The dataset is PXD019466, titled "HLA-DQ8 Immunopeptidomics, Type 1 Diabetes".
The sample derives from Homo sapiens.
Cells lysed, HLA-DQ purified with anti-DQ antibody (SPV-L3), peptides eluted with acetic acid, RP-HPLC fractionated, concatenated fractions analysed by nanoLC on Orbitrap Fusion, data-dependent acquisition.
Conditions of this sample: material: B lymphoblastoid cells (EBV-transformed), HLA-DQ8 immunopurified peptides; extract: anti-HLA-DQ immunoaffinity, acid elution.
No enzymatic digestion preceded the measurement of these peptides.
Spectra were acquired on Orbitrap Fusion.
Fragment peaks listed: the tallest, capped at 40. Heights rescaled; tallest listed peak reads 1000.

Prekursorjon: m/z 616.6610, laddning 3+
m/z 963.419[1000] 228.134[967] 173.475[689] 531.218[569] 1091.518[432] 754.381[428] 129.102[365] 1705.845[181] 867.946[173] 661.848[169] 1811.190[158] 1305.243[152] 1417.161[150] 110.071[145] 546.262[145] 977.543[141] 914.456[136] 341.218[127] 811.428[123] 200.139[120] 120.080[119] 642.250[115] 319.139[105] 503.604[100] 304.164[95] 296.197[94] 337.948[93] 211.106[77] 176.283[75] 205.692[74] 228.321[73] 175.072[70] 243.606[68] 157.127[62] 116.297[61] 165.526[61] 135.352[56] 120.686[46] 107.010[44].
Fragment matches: 319.139: y2 +HY, 531.218: y4 +PD, 963.419: y8, 1091.518: y9 +K, 546.262: y9^2, 754.381: y13^2, 867.946: y15^2 +NI, 228.134: b2 +LN, 341.218: b3 +I, 642.250: y5-H2O, 211.106: b2-NH3, 200.139: a2, 304.164: int. FGV, 110.071: imm H, 120.080: imm F
Potential peptides:
- LNIFGVIKGFVEPDHY (probable, 90%)
PTMs: none
Elemental formula: C89H130N20O23
Theoretical neutral mass: 1846.9618 Da
Error: -0.3 ppm
Explained intensity: 59%
Bond coverage: 7 of 15
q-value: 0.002
Neutral mass: 1846.961 Da
Order not shown by the fragments: F4-I7, G9-E12, P13-D14, H15-Y16